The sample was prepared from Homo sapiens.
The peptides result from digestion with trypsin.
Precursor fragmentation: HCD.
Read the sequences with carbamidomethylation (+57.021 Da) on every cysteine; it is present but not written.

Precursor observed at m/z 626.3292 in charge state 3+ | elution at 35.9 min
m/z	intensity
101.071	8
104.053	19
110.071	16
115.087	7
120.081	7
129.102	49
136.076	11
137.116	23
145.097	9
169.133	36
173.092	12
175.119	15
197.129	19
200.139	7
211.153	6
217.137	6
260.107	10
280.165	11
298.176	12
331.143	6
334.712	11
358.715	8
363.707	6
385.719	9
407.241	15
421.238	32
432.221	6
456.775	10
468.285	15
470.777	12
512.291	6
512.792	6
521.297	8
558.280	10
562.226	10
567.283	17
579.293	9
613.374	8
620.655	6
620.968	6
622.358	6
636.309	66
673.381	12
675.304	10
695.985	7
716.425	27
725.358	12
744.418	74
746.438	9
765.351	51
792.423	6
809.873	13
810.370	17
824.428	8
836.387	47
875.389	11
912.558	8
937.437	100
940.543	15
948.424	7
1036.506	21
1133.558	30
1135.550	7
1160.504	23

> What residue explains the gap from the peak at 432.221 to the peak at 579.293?
The step is 147.072; phenylalanine (F) has residue mass 147.068 and matches it.

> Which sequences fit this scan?
RKVASMAPVTAEGFQER (0.99)

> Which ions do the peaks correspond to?
immonium Q = 101.071; immonium M = 104.053; immonium F = 120.081; int. TA-CO = 145.097; int. PV-CO = 169.133; int. TA = 173.092; y1 = 175.119; int. PV = 197.129; int. PVT-H2O = 280.165; int. PVT = 298.176; b7-H2O²⁺ = 363.707; b8²⁺ = 421.238; y3 = 432.221; b9²⁺ = 470.777; b10-H2O²⁺ = 512.291; b10-H2O²⁺+i = 512.792; b10²⁺ = 521.297; y10-H2O²⁺ = 558.280; y10²⁺ = 567.283; y4 = 579.293; prec-NH3³⁺ = 620.655; y5 = 636.309; b6 = 673.381; a7 = 716.425; b7 = 744.418; y6 = 765.351; y7 = 836.387; y8 = 937.437; b9 = 940.543; y9 = 1036.506; y10 = 1133.558

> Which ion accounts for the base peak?
m/z 937.437 represents y8, namely the last 8 residues (TAEGFQER), charge 1+.